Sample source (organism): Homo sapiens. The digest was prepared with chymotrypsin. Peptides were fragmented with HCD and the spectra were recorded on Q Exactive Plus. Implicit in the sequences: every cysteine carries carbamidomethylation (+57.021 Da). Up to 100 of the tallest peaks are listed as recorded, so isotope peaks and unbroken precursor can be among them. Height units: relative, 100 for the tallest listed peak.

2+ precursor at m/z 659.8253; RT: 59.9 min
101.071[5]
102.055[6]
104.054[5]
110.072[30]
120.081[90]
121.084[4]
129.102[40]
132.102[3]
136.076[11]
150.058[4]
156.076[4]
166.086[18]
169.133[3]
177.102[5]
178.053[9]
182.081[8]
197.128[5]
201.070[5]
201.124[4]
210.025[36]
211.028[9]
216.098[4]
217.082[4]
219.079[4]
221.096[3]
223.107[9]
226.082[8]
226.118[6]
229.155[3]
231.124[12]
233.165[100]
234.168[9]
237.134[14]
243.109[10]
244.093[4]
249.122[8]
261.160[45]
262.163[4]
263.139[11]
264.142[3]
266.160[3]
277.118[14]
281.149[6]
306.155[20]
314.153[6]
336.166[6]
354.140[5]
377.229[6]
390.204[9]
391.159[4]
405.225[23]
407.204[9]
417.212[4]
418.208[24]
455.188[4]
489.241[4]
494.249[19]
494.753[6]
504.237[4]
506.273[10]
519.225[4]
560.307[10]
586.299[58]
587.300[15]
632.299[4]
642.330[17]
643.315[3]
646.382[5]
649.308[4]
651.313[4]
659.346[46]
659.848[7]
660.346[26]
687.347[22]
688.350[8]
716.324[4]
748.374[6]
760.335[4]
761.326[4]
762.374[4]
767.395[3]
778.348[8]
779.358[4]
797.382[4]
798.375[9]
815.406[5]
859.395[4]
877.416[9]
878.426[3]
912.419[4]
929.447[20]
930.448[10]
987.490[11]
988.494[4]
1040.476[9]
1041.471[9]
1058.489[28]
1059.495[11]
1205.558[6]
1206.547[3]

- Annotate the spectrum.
  - imm(Q), 101.071
- imm(E), 102.055
- imm(H), 110.072
- imm(F), 120.081
- imm(F) 13C, 121.084
- imm(Y), 136.076
- y1, 182.081
- int. EN-CO, 216.098
- int. EN-H2O, 226.082
- a2, 233.165
- a2 13C, 234.168
- int. HV, 237.134
- int. NQ, 243.109
- int. EN, 244.093
- int. FE-CO, 249.122
- b2, 261.160
- b2 13C, 262.163
- y2-H2O, 263.139
- y2-H2O 13C, 264.142
- int. FE, 277.118
- y2, 281.149
- int. PAH, 306.155
- b3, 390.204
- int. FEN, 391.159
- int. PAHV, 405.225
- int. TPAH, 407.204
- y3, 418.208
- y4, 489.241
- y5, 586.299
- y5 13C, 587.300
- b5, 632.299
- prec-NH3²⁺, 651.313
- y6, 687.347
- y6 13C, 688.350
- b6-NH3, 716.324
- y7-NH3, 798.375
- y7, 815.406
- y8-NH3, 912.419
- y8, 929.447
- y8 13C, 930.448
- y9-H2O, 1040.476
- y9-H2O 13C, 1041.471
- y9, 1058.489
- y9 13C, 1059.495
- y10, 1205.558

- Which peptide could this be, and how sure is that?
  LFENQTPAHVY
Confidence: very high